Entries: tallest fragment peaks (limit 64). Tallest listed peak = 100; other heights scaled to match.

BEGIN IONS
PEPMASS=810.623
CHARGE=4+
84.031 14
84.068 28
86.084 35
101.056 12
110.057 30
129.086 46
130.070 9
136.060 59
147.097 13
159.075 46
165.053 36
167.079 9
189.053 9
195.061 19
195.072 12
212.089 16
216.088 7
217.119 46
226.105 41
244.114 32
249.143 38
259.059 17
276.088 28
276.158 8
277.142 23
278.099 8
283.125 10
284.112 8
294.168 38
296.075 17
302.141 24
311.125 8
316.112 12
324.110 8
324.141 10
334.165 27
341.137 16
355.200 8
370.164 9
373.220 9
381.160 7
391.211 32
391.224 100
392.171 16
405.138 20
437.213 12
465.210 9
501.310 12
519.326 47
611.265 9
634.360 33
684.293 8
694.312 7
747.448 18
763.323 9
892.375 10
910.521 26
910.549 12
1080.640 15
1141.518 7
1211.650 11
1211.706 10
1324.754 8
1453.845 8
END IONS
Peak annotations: 519.326: y4, 634.360: y5, 910.521: y7, 405.138: b3, 747.448: y6, 1211.650: y10, 1324.754: y11
Match: M[Oxidation]QEAS[Phospho]NGKDTM[Oxidation]TGHWEIMGLYIDKPFK [35%]; else M[Oxidation]QEASNGKDT[Phospho]M[Oxidation]TGHWEIMGLYIDKPFK [20%]; else M[Oxidation]QEASNGKDTM[Oxidation]T[Phospho]GHWEIMGLYIDKPFK [15%]; else M[Oxidation]QEAS[Phospho]NGKDTMTGHWEIM[Oxidation]GLYIDKPFK [10%]
Species: Bacillus subtilis

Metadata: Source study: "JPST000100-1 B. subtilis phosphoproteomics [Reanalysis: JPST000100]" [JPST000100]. The sample was prepared from Bacillus subtilis. Sample details: extract: phosphopeptide enrichment. Digestion was done with trypsin. Acquired on TripleTOF 5600.